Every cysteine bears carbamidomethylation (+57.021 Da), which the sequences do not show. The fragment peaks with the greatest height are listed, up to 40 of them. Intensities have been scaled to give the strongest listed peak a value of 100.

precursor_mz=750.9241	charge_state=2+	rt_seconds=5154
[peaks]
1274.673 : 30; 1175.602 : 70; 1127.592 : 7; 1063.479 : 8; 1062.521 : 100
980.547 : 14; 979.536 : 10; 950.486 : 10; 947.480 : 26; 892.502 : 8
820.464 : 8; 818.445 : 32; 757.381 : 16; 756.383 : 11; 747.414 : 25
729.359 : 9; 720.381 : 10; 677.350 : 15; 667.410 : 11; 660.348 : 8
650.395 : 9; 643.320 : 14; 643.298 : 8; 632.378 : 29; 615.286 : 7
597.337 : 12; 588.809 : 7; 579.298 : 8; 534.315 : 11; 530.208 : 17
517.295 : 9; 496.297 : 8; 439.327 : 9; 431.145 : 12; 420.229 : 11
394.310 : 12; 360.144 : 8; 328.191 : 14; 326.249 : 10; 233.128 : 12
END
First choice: LLVLDEADVLLCK - 99%
Calculated mass: 1499.8269 Da | Precursor mass error: +4.5 ppm | Explained intensity: 55% | Bonds covered: 8 of 12
Fragment matches: 420.229 (y3), 632.378 (y5), 747.414 (y6), 818.445 (y7), 947.480 (y8), 1062.521 (y9), 1175.602 (y10), 1274.673 (y11), 326.249 (b3), 439.327 (b4), 579.298 (y10-H2O++), 431.145 (DEAD internal)

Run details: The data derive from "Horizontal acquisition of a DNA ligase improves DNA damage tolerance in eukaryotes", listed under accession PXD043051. The specimen is from Adineta vaga. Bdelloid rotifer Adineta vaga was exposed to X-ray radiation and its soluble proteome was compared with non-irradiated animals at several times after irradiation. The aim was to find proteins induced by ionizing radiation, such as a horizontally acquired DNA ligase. The sample: material: whole animal soluble protein extract. enzyme=trypsin. Acquisition instrument: timsTOF Pro.